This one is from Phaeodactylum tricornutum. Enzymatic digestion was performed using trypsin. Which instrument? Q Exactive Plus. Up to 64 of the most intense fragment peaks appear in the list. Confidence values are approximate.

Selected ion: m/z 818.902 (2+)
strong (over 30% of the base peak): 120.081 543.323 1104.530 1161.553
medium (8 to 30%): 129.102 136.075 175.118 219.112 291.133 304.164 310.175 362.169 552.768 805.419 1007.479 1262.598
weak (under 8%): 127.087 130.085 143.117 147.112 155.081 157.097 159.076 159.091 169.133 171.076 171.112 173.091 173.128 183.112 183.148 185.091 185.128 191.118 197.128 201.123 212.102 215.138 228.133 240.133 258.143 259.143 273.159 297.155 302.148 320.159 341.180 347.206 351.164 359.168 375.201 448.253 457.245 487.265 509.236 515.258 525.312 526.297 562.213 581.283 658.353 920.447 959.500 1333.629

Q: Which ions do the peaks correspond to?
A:
  175.118 y1 +R
  543.323 y5
  658.353 y6 +D
  805.419 y7 +F
  920.447 y8 +D
  1007.479 y9 +S
  1104.530 y10 +P
  552.768 y10²⁺
  1161.553 y11 +G
  581.283 y11²⁺
  1262.598 y12 +T
  1333.629 y13 +A
  157.097 b2 +GV
  304.164 b3 +F
  375.201 b4 +A
  525.312 y5-H2O
  526.297 y5-NH3
  515.258 b6-H2O
  129.102 a2
  347.206 a4
  127.087 GP-CO internal
  143.117 GL-CO internal
  155.081 GP internal
  159.076 TG internal
  171.112 GL internal
  173.091 AT internal
  185.091 PS internal
  191.118 FA-CO internal
  219.112 FA internal
  302.148 FAT-H2O internal
  320.159 FAT internal
  562.213 PSDFD internal
  120.081 Imm-F

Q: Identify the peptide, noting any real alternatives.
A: GVFATGPSDFDPTGLR (confidence 99%)

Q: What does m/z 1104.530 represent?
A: At m/z 1104.530: y10, corresponding to the last 10 residues (PSDFDPTGLR), charge 1+.

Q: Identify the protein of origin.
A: Uncharacterized protein (PTTT1_LOCUS23748, A0A8J9S9J5), residues 198 to 213.

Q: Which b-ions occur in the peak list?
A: b2, b3 and b4.